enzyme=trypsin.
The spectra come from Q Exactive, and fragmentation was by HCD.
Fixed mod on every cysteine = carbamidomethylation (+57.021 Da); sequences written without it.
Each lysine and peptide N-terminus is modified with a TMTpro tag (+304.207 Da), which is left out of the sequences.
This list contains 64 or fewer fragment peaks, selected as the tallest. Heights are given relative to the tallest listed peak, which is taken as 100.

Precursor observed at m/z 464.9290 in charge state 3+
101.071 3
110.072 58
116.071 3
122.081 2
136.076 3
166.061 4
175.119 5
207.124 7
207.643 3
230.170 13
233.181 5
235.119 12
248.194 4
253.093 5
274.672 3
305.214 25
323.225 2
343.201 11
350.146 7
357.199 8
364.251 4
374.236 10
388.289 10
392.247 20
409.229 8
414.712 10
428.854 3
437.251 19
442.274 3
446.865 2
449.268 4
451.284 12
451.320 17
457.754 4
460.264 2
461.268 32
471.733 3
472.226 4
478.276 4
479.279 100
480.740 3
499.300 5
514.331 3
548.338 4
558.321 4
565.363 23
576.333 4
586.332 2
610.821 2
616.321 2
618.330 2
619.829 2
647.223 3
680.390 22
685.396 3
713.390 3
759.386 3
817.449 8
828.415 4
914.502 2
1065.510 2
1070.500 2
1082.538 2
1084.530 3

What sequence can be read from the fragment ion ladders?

Precursor at m/z 464.9290 and 3+, hence neutral mass 1391.765 Da.

Series: y; read from: C-terminus; start: water plus a proton (19.018):
y1 451.320: +432.302 = K(+304.21)
y2 565.363: +114.043 = N
y3 680.390: +115.027 = D
y4 817.449: +137.059 = H
y5 914.502: +97.053 = P
From the last y ion to the intact peptide (MH+): 478.27 = tentatively S + S, after taking off the terminal +304.21

b series | from N-terminus | start H+ (1.007):
b1 392.247: +391.240 = S with the terminal +304.21
b2 479.279: +87.032 = S
b3 576.333: +97.054 = P
b4 713.390: +137.057 = H
b5 828.415: +115.025 = D
From the final b ion to the full peptide (MH+, water subtracted): 546.35 = a gap, perhaps K(+304.21) + N

The matched peptide reads SSPHDNK and has a calculated mass of 1391.765 Da.

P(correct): 99%
Assigned peaks:
b2 479.28
immonium H 110.07
b2-H2O 461.27
whole tag 305.21
y2 565.36
y3 680.39
b1 392.25
y1 451.32
a2 451.28
int PH 235.12
b5++ 414.71
y4++ 409.23
b4++ 357.20
y4 817.45
int PH-CO 207.12
int PHD 350.15
int HD 253.09
b3-H2O 558.32
b5 828.42
a3 548.34
y5++ 457.75
a1 364.25
b3 576.33
a4 685.40
y2-NH3++ 274.67
b6++ 471.73
b4 713.39
y5 914.50